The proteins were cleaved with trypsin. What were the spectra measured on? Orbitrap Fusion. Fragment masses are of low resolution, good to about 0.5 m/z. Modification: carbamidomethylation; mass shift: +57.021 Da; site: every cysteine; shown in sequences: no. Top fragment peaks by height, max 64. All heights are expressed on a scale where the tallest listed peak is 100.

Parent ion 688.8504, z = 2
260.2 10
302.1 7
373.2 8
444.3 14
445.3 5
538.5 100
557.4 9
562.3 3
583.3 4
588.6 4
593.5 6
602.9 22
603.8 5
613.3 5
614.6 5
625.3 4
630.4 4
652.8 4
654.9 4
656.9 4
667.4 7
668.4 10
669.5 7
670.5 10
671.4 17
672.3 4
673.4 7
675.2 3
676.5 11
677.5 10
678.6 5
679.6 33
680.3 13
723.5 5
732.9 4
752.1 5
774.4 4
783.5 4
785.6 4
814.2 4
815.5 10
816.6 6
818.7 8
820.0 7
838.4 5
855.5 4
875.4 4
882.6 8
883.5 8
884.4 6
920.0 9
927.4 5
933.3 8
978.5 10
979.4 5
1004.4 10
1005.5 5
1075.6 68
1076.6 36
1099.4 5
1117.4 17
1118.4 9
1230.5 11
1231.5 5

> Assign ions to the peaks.
260.2: y2 | 373.2: y3 | 444.3: y4 | 557.4: y5 | 815.5: y7 | 978.5: y8 | 1075.6: y9 | 538.5: y9^2+ | 602.9: y10^2+ | 302.1: b3 | 562.3: b5 | 933.3: b8 | 1004.4: b9 | 1117.4: b10 | 1230.5: b11 | 668.4: y6-H2O | 1099.4: b10-H2O | 679.6: prec-H2O^2+ | 445.3: y4 13C | 816.6: y7 13C | 979.4: y8 13C | 1005.5: b9 13C | 1076.6: y9 13C | 1118.4: b10 13C | 1231.5: b11 13C

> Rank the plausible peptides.
GDEPYEELAILK
Assignment confidence: 99%

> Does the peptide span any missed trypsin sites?
No missed sites.

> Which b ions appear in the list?
b3, b5, b8, b9, b10 and b11.

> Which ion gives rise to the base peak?
The identity of the m/z 538.5 peak is y9^2+: the last 9 residues (PYEELAILK), charge 2+.